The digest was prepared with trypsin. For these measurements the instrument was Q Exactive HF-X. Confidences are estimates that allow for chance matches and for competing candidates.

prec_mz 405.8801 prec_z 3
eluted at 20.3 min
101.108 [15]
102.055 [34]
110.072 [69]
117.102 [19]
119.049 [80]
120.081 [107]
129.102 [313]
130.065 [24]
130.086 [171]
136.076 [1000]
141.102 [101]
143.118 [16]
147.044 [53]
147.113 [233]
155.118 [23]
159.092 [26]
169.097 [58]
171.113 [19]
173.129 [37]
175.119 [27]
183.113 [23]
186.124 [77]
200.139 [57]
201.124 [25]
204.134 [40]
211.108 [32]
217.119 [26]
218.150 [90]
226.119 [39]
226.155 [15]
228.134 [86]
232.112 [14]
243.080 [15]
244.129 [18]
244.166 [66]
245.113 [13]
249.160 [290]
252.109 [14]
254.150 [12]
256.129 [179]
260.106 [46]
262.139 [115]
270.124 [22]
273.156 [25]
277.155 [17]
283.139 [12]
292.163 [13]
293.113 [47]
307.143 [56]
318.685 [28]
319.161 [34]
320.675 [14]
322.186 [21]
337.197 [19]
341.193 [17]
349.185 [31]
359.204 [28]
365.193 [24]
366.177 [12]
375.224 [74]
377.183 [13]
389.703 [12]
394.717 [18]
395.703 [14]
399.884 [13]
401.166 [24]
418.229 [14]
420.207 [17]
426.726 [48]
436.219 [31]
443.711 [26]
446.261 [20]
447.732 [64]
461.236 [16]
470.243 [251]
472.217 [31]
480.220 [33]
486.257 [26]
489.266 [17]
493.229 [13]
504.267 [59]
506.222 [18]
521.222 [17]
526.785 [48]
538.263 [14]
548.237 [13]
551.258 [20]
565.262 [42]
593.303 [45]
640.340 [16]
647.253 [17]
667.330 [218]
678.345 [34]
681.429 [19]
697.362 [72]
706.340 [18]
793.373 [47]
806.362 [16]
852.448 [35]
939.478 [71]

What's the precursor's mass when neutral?
Result 1214.618 Da; calc: (m/z − 1.00728) × 3.

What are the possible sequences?
YISK(cam)YELDK, 90%

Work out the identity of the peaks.
101.108 [imm(K)], 102.055 [imm(E)], 129.102 [y1-18], 130.086 [y1-17], 136.076 [imm(Y)], 147.113 [y1], 173.129 [internal IS-28], 183.113 [internal IS-18], 201.124 [internal IS], 244.129 [y2-18], 245.113 [y2-17], 249.160 [a2], 262.139 [y2], 273.156 [internal SK(cam)], 277.155 [b2], 293.113 [internal YE], 349.185 [internal K(cam)Y], 375.224 [y3], 426.726 [y6^2], 436.219 [internal SK(cam)Y], 461.236 [y7-18^2], 470.243 [y7^2], 486.257 [y4-18], 504.267 [y4], 521.222 [internal YELD], 526.785 [y8^2], 565.262 [internal SK(cam)YE], 667.330 [y5], 852.448 [y6], 939.478 [y7]